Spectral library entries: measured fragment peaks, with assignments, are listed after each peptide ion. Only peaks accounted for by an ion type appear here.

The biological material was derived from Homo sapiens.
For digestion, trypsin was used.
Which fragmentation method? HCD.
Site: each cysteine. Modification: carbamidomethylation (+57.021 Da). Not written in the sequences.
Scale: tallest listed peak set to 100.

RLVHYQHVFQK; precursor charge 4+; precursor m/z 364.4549
(110.072, 100) [immonium H];
(112.087, 1) [immonium R-NH3];
(120.081, 41) [immonium F];
(129.102, 24) [y1-H2O];
(130.086, 12) [y1-NH3];
(136.076, 30) [immonium Y];
(147.113, 13) [y1];
(209.139, 4) [int(VH-CO)];
(219.149, 4) [int(VF-CO)];
(237.134, 4) [int(VH)];
(242.198, 8) [a2];
(247.144, 3) [int(VF)];
(253.664, 9) [b4^2];
(257.161, 9) [y2-H2O];
(258.144, 17) [y2-NH3];
(261.157, 4) [y4^2];
(270.192, 17) [b2];
(275.171, 8) [y2];
(276.134, 16) [int(FQ)];
(292.129, 4) [int(YQ)];
(301.129, 3) [int(HY)];
(312.172, 8) [b7^3];
(329.687, 3) [y5^2];
(335.196, 4) [b5^2];
(341.266, 23) [a3];
(362.854, 3) [y8^3];
(369.260, 41) [b3];
(399.224, 22) [b6^2];
(422.239, 37) [y3];
(429.187, 8) [int(HYQ)];
(459.242, 4) [b7-NH3^2];
(467.754, 52) [b7^2];
(475.248, 3) [y7^2];
(478.324, 4) [a4];
(506.320, 24) [b4];
(517.288, 13) [b8^2];
(521.308, 10) [y4];
(528.257, 3) [int(VHYQ)];
(543.779, 2) [y8^2];
(566.246, 3) [int(HYQH)];
(590.821, 3) [b9^2];
(641.392, 5) [a5];
(658.368, 7) [y5];
(669.384, 15) [b5];
(769.447, 9) [a6];
(797.440, 42) [b6];
(934.503, 2) [b7]
Est. probability: 99%